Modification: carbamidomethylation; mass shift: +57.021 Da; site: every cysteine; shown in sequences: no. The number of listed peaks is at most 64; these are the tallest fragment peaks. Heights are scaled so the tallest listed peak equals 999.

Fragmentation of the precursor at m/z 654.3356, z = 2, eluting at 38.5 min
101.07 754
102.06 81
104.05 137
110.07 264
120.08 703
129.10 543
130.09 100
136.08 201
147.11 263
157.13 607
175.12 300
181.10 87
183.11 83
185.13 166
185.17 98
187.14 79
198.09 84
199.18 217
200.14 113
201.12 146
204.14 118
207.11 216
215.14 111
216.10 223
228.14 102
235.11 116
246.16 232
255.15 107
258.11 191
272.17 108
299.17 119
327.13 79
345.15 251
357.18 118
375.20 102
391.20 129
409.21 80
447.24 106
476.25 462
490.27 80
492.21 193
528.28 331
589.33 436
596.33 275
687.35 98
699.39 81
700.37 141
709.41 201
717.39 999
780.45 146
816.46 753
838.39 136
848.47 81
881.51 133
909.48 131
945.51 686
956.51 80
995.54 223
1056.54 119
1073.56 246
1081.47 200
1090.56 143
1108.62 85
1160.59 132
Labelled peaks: y(1) +R 175.12, y(2) +A 246.16, y(3) +E 375.20, y(4) +T 476.25, y(5) +I 589.33, y(6) +Q 717.39, y(7) +V 816.46, y(8) +E 945.51, y(9) +Q 1073.56, y(10) +S 1160.59, b(2) +FS 235.11, b(4) +QE 492.21, y(6)-H2O 699.39, y(6)-NH3 700.37, y(9)-NH3 1056.54, y(9)-H2O^2+ 528.28, a(2) 207.11, int. IT-CO 187.14, int. SQ-H2O 198.09, int. VQ-CO 200.14, int. IT 215.14, int. SQ 216.10, int. VQ 228.14, int. QE 258.11, int. QEV 357.18, imm. Q 101.07, imm. E 102.06, imm. F 120.08
First choice: FSQEVQITEAR - very strong, 99%
Molecular formula: C56H90N16O20
Monoisotopic mass: 1306.6517 Da
Precursor mass error: +3.8 ppm
Share of listed intensity explained: 57%
From protein: Ribonucleoside-diphosphate reductase subunit M2 (RRM2, P31350)
Protein's organism: Homo sapiens
Measured neutral mass: 1306.657 Da
Order taken from the database: none

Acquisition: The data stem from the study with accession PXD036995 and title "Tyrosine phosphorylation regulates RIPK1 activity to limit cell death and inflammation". Species: Homo sapiens. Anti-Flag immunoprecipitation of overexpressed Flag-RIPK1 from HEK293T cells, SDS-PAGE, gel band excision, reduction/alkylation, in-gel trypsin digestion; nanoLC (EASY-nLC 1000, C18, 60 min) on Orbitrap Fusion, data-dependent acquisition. Sample details: strain: HEK293T; material: cells; genotype: overexpression of Flag-tagged human RIPK1; treatment: anti-Flag pull-down of Flag-RIPK1; extract: anti-Flag immunoprecipitate, in-gel tryptic digest. The sample was digested using trypsin. MS/MS on Orbitrap Fusion, fragmentation by HCD.